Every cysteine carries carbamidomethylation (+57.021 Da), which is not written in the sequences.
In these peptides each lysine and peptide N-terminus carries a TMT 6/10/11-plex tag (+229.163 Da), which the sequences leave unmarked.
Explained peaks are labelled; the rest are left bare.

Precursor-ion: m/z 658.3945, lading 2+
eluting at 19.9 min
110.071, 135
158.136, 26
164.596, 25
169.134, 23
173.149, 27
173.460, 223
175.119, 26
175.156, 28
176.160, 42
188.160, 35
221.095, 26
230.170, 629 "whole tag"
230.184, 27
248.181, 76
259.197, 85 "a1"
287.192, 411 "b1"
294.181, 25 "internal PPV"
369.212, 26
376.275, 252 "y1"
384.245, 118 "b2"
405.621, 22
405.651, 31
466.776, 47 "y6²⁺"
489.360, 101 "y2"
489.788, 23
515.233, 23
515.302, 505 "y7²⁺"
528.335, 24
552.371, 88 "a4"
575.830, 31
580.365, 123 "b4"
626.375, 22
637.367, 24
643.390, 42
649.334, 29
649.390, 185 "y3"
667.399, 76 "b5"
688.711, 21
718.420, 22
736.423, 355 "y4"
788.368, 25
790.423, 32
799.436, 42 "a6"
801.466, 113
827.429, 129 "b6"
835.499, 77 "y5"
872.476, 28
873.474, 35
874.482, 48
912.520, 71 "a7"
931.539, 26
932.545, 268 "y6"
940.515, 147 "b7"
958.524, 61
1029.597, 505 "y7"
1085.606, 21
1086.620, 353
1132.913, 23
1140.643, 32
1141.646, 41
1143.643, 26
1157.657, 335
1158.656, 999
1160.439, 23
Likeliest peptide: GPPVSCIK
Confidence: 99%
Mods: only the fixed ones
Mass error: +0.7 ppm
Explained intensity: 56%
Cleavages seen: 7 of 7
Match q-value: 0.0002
Protein: Lactotransferrin (LTF, P02788)
Protein positions: 50-57
Observed mass: 1314.774 Da
Residues whose order the peaks leave open: none

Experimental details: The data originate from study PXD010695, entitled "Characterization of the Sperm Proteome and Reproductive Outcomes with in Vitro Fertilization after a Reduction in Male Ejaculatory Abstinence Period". The biological source of the sample is Homo sapiens. The sample: material: sperm from semen; clinical group: normal. The proteins had been digested by trypsin. MS instrument: Orbitrap Fusion | fragmentation: HCD.